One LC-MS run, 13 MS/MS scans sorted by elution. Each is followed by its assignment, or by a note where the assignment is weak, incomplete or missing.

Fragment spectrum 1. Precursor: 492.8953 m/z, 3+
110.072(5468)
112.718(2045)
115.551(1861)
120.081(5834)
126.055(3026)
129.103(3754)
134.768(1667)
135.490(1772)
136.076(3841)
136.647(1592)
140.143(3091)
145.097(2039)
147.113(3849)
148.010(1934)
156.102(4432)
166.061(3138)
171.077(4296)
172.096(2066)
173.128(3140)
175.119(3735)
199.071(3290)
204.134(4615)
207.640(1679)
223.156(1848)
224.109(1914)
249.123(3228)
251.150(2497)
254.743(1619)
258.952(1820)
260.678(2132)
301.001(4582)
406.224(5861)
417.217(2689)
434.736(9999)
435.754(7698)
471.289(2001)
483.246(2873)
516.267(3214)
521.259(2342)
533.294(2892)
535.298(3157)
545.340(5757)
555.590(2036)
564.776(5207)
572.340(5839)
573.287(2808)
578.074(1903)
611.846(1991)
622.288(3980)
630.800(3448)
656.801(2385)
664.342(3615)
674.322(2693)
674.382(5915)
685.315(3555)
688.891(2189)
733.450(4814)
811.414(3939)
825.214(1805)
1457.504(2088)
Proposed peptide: ESDNYGHEGK[Lactyl]LR (confidence 0.80)
Assignments:
| m/z | ion |
|---|---|
| 175.119 | y1 |
| 545.340 | y4 |
| 674.382 | y5 |
| 406.224 | y6(2+) |
| 434.736 | y7(2+) |
| 516.267 | y8(2+) |
| 573.287 | y9(2+) |
| 630.800 | y10(2+) |
| 674.322 | y11(2+) |
| 471.289 | y3-NH3 |
| 564.776 | y9-NH3(2+) |
| 622.288 | y10-NH3(2+) |
| 199.071 | b2-H2O |
| 110.072 | Imm-H |
| 136.076 | Imm-Y |

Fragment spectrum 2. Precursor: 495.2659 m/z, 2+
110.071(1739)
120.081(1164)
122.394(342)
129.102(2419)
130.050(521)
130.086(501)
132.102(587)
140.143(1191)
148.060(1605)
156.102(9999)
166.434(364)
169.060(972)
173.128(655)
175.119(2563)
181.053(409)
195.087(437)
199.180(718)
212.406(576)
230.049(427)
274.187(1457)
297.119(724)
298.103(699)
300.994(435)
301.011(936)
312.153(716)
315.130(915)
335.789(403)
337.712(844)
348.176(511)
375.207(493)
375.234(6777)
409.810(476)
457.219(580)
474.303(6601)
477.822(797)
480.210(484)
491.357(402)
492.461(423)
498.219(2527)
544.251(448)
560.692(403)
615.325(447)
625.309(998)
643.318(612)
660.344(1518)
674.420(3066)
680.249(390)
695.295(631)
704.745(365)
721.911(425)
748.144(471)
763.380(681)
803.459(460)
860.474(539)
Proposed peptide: EGEK[Lactyl]VTVR (confidence 0.90)
Formula: C41H72N12O16
Explained intensity: 40%
Bonds covered: 7 of 7
Assignments:
| m/z | ion |
|---|---|
| 175.119 | y1 |
| 274.187 | y2 |
| 375.234 | y3 |
| 474.303 | y4 |
| 674.420 | y5 |
| 337.712 | y5(2+) |
| 803.459 | y6 |
| 860.474 | y7 |
| 169.060 | b2-H2O |
| 298.103 | b3-H2O |
| 498.219 | b4-H2O |

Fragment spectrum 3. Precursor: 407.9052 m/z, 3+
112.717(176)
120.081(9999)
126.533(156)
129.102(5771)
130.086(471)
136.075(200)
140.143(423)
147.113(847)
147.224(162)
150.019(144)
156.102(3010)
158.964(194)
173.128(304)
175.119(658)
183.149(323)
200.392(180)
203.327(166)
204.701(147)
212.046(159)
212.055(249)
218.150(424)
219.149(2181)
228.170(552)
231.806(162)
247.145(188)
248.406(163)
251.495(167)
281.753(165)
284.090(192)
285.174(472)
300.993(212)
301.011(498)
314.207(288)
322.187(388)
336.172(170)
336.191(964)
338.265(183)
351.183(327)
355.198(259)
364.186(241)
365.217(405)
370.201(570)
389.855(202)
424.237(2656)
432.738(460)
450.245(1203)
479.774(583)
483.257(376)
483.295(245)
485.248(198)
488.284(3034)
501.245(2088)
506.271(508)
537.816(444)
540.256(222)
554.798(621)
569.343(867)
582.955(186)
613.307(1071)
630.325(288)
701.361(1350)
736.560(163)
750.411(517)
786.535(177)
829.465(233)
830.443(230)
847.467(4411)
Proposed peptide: FVKPGK[Lactyl]QFAK (confidence 0.80)
Assignments:
| m/z | ion |
|---|---|
| 147.113 | y1 |
| 218.150 | y2 |
| 365.217 | y3 |
| 750.411 | y6 |
| 847.467 | y7 |
| 424.237 | y7(2+) |
| 488.284 | y8(2+) |
| 537.816 | y9(2+) |
| 247.145 | b2 |
| 129.102 | y1-H2O |
| 130.086 | y1-NH3 |
| 830.443 | y7-NH3 |
| 479.774 | y8-NH3(2+) |
| 219.149 | a2 |
| 228.170 | VK internal |
| 355.198 | PGK[Lactyl] internal |
| 483.257 | PGK[Lactyl]Q internal |
| 483.295 | KPGK[Lactyl] internal |
| 630.325 | PGK[Lactyl]QF internal |
| 701.361 | PGK[Lactyl]QFA internal |
| 120.081 | Imm-F |

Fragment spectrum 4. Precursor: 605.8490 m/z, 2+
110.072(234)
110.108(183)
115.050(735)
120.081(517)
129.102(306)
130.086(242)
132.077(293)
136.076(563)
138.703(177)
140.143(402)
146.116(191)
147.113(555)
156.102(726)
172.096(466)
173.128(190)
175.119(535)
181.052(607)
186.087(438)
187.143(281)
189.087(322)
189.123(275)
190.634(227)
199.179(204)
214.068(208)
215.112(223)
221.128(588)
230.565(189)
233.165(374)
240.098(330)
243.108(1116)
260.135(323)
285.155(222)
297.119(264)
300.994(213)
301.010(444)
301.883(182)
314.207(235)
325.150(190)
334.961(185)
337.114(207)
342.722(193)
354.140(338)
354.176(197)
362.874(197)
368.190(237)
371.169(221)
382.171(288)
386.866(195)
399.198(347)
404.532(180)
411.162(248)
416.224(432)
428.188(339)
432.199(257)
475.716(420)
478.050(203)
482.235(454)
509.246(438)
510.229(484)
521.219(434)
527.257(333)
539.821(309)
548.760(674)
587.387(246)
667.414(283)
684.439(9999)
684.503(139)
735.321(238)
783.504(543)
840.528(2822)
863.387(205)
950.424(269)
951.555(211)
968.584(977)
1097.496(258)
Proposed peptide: GGQQGVPVLK[Lactyl]R (confidence 0.90)
Formula: C52H91N17O16
Explained intensity: 56%
Bonds covered: 7 of 10
Assignments:
| m/z | ion |
|---|---|
| 175.119 | y1 |
| 587.387 | y4 |
| 684.439 | y5 |
| 342.722 | y5(2+) |
| 783.504 | y6 |
| 840.528 | y7 |
| 968.584 | y8 |
| 115.050 | b2 |
| 243.108 | b3 |
| 371.169 | b4 |
| 428.188 | b5 |
| 527.257 | b6 |
| 667.414 | y5-NH3 |
| 951.555 | y8-NH3 |
| 354.140 | b4-NH3 |
| 411.162 | b5-NH3 |
| 509.246 | b6-H2O |
| 510.229 | b6-NH3 |
| 215.112 | a3 |
| 186.087 | GQ internal |
| 285.155 | QGV internal |
| 314.207 | LK[Lactyl] internal |

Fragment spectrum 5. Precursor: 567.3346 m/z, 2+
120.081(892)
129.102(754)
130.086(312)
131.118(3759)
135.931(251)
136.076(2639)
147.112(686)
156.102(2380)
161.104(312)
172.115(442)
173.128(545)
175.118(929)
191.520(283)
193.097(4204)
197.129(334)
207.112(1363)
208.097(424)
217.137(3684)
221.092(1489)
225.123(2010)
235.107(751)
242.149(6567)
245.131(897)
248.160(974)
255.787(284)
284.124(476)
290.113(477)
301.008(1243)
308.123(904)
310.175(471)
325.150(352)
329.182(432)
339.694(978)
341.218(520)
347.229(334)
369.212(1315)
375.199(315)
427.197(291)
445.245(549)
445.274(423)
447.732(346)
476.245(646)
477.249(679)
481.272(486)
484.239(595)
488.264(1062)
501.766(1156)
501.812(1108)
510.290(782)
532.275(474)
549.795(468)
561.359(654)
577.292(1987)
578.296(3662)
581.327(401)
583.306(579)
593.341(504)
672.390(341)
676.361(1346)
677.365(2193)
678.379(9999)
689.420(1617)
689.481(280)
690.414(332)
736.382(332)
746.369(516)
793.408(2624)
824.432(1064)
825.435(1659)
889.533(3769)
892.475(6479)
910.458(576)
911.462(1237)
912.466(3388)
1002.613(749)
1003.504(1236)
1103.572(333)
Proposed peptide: MLK[Lactyl]QTLVTK (confidence 0.90)
Formula: C50H92N12O15S
Explained intensity: 17%
Bonds covered: 7 of 8
Assignments:
| m/z | ion |
|---|---|
| 147.112 | y1 |
| 248.160 | y2 |
| 347.229 | y3 |
| 561.359 | y5 |
| 689.420 | y6 |
| 889.533 | y7 |
| 445.274 | y7(2+) |
| 1002.613 | y8 |
| 501.812 | y8(2+) |
| 245.131 | b2 |
| 445.245 | b3 |
| 129.102 | y1-H2O |
| 130.086 | y1-NH3 |
| 672.390 | y6-NH3 |
| 217.137 | a2 |

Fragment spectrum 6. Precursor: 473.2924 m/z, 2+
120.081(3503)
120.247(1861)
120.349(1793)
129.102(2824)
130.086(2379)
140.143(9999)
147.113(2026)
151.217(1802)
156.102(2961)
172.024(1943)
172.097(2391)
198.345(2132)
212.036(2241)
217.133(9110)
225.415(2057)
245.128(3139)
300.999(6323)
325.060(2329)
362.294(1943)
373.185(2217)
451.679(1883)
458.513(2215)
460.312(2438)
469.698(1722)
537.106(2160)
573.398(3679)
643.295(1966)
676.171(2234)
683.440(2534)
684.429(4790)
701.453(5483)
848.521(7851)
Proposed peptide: PFQIK[Lactyl]LK (confidence 0.90)
Formula: C46H76N10O11
Explained intensity: 48%
Bonds covered: 5 of 6
Assignments:
| m/z | ion |
|---|---|
| 147.113 | y1 |
| 460.312 | y3 |
| 573.398 | y4 |
| 701.453 | y5 |
| 848.521 | y6 |
| 245.128 | b2 |
| 373.185 | b3 |
| 129.102 | y1-H2O |
| 130.086 | y1-NH3 |
| 684.429 | y5-NH3 |
| 217.133 | a2 |
| 120.081 | Imm-F |

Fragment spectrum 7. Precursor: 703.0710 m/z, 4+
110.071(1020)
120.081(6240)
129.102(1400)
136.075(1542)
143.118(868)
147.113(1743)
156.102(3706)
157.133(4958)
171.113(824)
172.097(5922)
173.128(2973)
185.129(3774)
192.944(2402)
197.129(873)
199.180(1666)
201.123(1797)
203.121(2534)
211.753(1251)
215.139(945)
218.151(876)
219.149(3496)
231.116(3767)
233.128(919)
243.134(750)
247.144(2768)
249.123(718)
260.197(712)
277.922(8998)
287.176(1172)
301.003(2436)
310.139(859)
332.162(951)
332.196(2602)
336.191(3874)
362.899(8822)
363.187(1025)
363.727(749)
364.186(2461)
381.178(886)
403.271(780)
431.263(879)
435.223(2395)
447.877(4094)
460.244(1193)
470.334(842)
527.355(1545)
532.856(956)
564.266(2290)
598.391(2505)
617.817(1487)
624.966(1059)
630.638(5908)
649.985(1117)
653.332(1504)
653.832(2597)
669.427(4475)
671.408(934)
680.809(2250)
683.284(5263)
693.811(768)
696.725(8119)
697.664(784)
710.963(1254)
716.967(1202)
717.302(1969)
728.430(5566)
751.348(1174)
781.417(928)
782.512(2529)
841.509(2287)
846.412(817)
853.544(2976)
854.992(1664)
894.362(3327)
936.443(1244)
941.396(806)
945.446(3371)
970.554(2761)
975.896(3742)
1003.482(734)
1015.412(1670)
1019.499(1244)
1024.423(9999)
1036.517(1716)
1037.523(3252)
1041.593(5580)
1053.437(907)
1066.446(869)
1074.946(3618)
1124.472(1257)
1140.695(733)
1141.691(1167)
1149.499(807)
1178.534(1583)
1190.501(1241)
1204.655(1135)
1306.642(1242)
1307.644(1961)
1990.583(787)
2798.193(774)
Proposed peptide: ALFVMVTPYGADEHEHADYYHSEK (confidence 0.99)
Formula: C127H177N31O40S
Explained intensity: 26%
Bonds covered: 12 of 23
Assignments:
| m/z | ion |
|---|---|
| 147.113 | y1 |
| 363.187 | y3 |
| 941.396 | y7 |
| 1149.499 | y9 |
| 894.362 | y15(2+) |
| 975.896 | y16(2+) |
| 1024.423 | y17(2+) |
| 683.284 | y17(3+) |
| 1074.946 | y18(2+) |
| 716.967 | y18(3+) |
| 1124.472 | y19(2+) |
| 185.129 | b2 |
| 332.196 | b3 |
| 431.263 | b4 |
| 129.102 | y1-H2O |
| 1015.412 | y17-H2O(2+) |
| 157.133 | a2 |
| 403.271 | a4 |
| 332.162 | MVT internal |
| 110.071 | Imm-H |
| 120.081 | Imm-F |
| 136.075 | Imm-Y |
| 717.302 | y18(3+) 13C |

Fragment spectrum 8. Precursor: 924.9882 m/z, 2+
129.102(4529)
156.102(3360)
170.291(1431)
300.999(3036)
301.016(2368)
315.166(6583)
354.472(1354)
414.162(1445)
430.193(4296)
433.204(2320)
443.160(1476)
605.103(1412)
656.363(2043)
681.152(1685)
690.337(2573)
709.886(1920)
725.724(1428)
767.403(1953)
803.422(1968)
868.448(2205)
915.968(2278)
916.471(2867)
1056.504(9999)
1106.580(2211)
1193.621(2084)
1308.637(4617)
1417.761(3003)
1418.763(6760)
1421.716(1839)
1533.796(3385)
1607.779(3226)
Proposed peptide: IKDAIDSGFVLGK[Lactyl]DGNK (confidence 0.70)
Assignments:
| m/z | ion |
|---|---|
| 433.204 | y4 |
| 690.337 | y6 |
| 803.422 | y7 |
| 1106.580 | y10 |
| 1193.621 | y11 |
| 1308.637 | y12 |
| 1421.716 | y13 |
| 1607.779 | y15 |
| 868.448 | y16(2+) |
| 656.363 | b6 |
| 129.102 | y1-H2O |
| 915.968 | precursor-H2O(2+) |
| 916.471 | precursor-NH3(2+) |
| 315.166 | KDA internal |
| 430.193 | GK[Lactyl]DG internal |

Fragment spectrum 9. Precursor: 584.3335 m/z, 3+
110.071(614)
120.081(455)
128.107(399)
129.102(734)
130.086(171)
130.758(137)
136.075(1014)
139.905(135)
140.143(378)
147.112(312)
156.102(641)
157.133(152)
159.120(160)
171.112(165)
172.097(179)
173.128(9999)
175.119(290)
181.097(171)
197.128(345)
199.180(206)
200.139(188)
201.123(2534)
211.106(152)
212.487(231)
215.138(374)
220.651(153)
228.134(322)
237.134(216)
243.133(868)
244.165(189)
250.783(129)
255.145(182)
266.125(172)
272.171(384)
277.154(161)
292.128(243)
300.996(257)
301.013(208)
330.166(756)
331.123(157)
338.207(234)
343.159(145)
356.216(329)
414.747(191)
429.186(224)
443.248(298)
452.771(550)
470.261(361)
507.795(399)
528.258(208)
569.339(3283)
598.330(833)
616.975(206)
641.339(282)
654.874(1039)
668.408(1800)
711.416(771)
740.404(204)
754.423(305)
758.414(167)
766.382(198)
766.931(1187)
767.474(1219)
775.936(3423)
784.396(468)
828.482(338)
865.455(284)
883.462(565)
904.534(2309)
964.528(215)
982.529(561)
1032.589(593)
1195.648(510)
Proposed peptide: TVELLYQHVVPK[Lactyl]PR (confidence 0.80)
Assignments:
| m/z | ion |
|---|---|
| 175.119 | y1 |
| 272.171 | y2 |
| 569.339 | y4 |
| 668.408 | y5 |
| 767.474 | y6 |
| 904.534 | y7 |
| 452.771 | y7(2+) |
| 1032.589 | y8 |
| 1195.648 | y9 |
| 598.330 | y9(2+) |
| 654.874 | y10(2+) |
| 711.416 | y11(2+) |
| 775.936 | y12(2+) |
| 201.123 | b2 |
| 330.166 | b3 |
| 443.248 | b4 |
| 255.145 | y2-NH3 |
| 228.134 | y3-NH3(2+) |
| 766.931 | y12-H2O(2+) |
| 173.128 | a2 |
| 197.128 | VP internal |
| 215.138 | EL-CO internal |
| 237.134 | HV internal |
| 243.133 | EL internal |
| 266.125 | QH internal |
| 277.154 | LY internal |
| 292.128 | YQ internal |
| 338.207 | ELL-H2O internal |
| 356.216 | ELL internal |
| 429.186 | YQH internal |
| 528.258 | YQHV internal |
| 110.071 | Imm-H |
| 136.075 | Imm-Y |

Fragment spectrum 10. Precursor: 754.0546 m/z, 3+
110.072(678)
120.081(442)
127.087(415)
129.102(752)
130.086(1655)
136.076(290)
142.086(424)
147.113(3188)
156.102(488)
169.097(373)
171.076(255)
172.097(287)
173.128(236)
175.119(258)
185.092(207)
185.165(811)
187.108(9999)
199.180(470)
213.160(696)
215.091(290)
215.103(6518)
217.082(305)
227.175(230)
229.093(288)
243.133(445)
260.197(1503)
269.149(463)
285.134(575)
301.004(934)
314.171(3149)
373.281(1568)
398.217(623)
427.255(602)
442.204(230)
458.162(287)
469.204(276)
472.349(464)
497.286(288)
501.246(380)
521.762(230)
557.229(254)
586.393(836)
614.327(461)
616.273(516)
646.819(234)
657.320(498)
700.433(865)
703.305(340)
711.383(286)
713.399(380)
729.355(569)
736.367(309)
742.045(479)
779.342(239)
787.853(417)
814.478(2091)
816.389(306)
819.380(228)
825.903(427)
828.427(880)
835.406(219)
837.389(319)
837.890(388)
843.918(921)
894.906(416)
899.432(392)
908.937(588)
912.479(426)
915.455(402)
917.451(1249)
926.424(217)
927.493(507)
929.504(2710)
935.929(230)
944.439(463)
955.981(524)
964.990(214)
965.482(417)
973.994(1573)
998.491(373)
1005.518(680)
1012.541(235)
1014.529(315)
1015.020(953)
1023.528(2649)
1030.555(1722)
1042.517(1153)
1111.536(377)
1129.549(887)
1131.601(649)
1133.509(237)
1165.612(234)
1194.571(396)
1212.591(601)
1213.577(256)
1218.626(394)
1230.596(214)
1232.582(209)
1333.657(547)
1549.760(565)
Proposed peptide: DVVIFHK[hydroxyisobutyryl]DSTTDNNNVLIK via the M+2 peak (confidence 0.90)
Formula: C99H160N26O34
Explained intensity: 59%
Bonds covered: 16 of 18
Assignments:
| m/z | ion |
|---|---|
| 147.113 | y1 |
| 260.197 | y2 |
| 373.281 | y3 |
| 472.349 | y4 |
| 586.393 | y5 |
| 700.433 | y6 |
| 814.478 | y7 |
| 929.504 | y8 |
| 1030.555 | y9 |
| 1131.601 | y10 |
| 1218.626 | y11 |
| 1333.657 | y12 |
| 215.103 | b2 |
| 314.171 | b3 |
| 427.255 | b4 |
| 711.383 | b6 |
| 129.102 | y1-H2O |
| 130.086 | y1-NH3 |
| 912.479 | y8-NH3 |
| 1012.541 | y9-H2O |
| 187.108 | a2 |
| 185.165 | VI-CO internal |
| 199.180 | LI-CO internal |
| 213.160 | VI internal |
| 217.082 | TD internal |
| 227.175 | LI internal |
| 229.093 | NN internal |
| 285.134 | FH internal |
| 398.217 | IFH internal |
| 442.204 | NNNV internal |
| 458.162 | DNNN internal |
| 497.286 | VIFH internal |
| 110.072 | Imm-H |
| 120.081 | Imm-F |

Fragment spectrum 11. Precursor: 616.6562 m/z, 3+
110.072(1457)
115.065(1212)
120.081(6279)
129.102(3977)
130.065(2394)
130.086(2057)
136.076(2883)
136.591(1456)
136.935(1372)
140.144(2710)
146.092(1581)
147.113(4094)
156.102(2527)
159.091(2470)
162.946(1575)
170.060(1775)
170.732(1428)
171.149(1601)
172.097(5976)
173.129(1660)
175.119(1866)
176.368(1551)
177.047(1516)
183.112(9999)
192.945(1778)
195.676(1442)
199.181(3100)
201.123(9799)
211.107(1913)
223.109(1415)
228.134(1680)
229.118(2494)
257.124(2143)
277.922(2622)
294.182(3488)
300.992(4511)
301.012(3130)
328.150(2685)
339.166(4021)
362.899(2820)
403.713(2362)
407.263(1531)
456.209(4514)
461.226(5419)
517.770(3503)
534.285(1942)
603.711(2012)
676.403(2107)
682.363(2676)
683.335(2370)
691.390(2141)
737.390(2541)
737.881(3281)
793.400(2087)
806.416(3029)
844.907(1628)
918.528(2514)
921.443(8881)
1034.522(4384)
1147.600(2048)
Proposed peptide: K[hydroxyisobutyryl]IN[Deamidated]VGVDLDM[Oxidation]AEKSPK via the M+1 peak (confidence 0.25)
Assignments:
| m/z | ion |
|---|---|
| 147.113 | y1 |
| 806.416 | y7 |
| 403.713 | y7(2+) |
| 921.443 | y8 |
| 461.226 | y8(2+) |
| 1034.522 | y9 |
| 517.770 | y9(2+) |
| 129.102 | y1-H2O |
| 130.086 | y1-NH3 |
| 156.102 | b2-NH3(2+) |
| 793.400 | b14-H2O(2+) |

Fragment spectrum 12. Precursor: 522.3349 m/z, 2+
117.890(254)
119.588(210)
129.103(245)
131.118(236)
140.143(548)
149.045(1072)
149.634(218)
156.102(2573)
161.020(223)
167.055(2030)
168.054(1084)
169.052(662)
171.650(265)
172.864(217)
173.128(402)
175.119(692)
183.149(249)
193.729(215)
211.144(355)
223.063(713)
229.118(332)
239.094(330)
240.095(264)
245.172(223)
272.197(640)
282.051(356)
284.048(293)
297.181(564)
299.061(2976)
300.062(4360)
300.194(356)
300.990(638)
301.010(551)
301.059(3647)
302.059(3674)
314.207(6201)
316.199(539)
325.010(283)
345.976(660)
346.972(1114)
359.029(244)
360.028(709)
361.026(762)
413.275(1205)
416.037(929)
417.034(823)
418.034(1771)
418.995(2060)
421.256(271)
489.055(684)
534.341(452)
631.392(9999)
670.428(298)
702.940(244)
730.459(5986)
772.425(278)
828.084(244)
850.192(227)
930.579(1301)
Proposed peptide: IK[Lactyl]VPIVFR (confidence 0.75)
Assignments:
| m/z | ion |
|---|---|
| 175.119 | y1 |
| 421.256 | y3 |
| 534.341 | y4 |
| 631.392 | y5 |
| 316.199 | y5(2+) |
| 730.459 | y6 |
| 930.579 | y7 |
| 314.207 | b2 |
| 413.275 | b3 |
| 297.181 | b2-NH3 |

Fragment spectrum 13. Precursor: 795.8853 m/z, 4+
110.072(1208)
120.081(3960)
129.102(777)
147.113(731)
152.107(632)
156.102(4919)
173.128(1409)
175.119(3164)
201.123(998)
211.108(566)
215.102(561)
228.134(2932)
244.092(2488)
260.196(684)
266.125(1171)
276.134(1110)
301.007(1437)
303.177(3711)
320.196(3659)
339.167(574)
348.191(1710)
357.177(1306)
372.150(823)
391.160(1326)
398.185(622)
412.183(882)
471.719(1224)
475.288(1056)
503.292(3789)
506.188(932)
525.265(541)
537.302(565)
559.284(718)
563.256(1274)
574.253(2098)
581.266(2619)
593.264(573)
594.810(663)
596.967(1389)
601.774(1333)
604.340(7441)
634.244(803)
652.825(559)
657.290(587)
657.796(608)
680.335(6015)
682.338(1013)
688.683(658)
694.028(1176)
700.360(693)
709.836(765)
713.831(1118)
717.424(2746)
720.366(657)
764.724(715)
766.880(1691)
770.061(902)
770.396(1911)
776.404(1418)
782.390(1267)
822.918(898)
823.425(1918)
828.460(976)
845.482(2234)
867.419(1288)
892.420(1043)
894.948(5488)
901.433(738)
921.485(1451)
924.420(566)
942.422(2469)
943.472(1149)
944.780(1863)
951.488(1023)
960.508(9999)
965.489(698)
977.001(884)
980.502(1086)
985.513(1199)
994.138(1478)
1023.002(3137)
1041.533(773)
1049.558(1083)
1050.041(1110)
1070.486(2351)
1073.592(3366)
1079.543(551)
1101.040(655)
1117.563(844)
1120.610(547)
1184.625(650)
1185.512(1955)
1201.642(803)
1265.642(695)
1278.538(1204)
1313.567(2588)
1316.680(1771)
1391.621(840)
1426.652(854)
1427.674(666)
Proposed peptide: K[Lactyl]FMSMHQQGMLPQGEIFHLYNDSQLK via the M+1 peak (confidence 0.40)
Assignments:
| m/z | ion |
|---|---|
| 147.113 | y1 |
| 260.196 | y2 |
| 475.288 | y4 |
| 867.419 | y7 |
| 980.502 | y8 |
| 1117.563 | y9 |
| 559.284 | y9(2+) |
| 782.390 | y13(2+) |
| 894.948 | y15(2+) |
| 596.967 | y15(3+) |
| 951.488 | y16(2+) |
| 944.780 | y24(3+) |
| 348.191 | b2 |
| 574.253 | b9(2+) |
| 1278.538 | b10 |
| 1391.621 | b11 |
| 129.102 | y1-H2O |
| 1101.040 | y19-NH3(2+) |
| 173.128 | a1 |
| 320.196 | a2 |
| 412.183 | PQGE internal |
| 525.265 | PQGEI internal |
| 110.072 | Imm-H |
| 120.081 | Imm-F |

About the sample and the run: Derived from Frankliniella sp. BIOUG14947-G11. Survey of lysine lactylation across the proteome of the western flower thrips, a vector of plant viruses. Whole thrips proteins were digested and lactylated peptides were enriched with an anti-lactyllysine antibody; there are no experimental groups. Sample conditions: material: whole insect; extract: anti-lactyllysine immunoaffinity enrichment. enzyme=trypsin. Recorded with HCD fragmentation (instrument: Q Exactive HF).